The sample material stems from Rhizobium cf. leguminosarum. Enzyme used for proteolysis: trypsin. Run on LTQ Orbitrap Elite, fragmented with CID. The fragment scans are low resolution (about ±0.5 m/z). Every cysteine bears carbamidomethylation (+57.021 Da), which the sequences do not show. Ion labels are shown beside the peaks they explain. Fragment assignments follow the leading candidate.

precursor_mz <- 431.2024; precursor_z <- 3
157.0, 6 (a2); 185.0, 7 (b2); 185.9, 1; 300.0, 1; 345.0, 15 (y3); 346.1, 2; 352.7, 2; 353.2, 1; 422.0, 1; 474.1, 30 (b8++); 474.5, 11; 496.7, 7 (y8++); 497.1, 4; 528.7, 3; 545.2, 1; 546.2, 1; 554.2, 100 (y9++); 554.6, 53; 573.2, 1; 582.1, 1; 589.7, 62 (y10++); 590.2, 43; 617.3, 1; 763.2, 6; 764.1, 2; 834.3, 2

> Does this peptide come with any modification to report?
No reportable modification.

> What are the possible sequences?
* LADCSERDPTK (99%)